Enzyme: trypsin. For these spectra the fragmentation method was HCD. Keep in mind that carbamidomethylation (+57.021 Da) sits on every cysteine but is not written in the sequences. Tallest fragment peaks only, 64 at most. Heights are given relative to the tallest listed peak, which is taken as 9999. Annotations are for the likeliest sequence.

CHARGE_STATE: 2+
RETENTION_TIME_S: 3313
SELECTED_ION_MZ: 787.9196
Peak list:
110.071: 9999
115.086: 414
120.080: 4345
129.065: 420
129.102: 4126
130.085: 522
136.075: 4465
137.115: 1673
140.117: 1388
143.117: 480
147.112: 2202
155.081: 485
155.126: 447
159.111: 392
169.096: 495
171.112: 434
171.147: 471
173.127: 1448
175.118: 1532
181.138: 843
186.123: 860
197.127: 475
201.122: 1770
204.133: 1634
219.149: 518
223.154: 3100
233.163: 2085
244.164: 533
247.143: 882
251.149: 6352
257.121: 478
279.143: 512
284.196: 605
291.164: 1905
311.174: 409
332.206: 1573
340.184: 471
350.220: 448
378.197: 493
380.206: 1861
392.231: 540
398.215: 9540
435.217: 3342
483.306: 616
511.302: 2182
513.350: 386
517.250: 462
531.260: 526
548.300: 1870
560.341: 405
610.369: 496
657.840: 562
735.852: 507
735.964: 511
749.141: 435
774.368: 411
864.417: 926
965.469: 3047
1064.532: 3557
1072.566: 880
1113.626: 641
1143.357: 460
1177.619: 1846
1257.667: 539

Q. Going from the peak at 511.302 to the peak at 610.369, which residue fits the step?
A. With a residue mass of 99.068, valine (V) matches the gap of 99.067.

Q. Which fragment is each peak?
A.
* 110.071 = immonium H
* 120.080 = immonium F
* 129.102 = y1-H2O
* 130.085 = y1-NH3
* 143.117 = int. LG-CO
* 147.112 = y1
* 171.112 = int. LG
* 173.127 = int. VT-CO
* 186.123 = y2-H2O
* 201.122 = int. VT
* 204.133 = y2
* 223.154 = int. IH-CO
* 233.163 = a2
* 251.149 = int. IH
* 291.164 = y3
* 378.197 = y4
* 380.206 = b3-H2O
* 398.215 = b3
* 435.217 = y5
* 483.306 = a4
* 511.302 = b4
* 548.300 = y6
* 610.369 = b5
* 657.840 = y13(2+)
* 864.417 = y9
* 965.469 = y10
* 1064.532 = y11
* 1177.619 = y12

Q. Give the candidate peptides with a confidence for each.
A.
1. FIHLVTGCVLGSSGK | near certain

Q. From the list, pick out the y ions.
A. y1, y2, y3, y4, y5, y6, y9, y10, y11, y12 and y13.

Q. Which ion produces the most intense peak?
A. m/z 110.071 represents immonium H, namely the immonium ion of histidine.

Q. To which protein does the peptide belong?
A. Protein O-mannosyl-transferase 2 (POMT2, Q9UKY4), residues 476 to 490.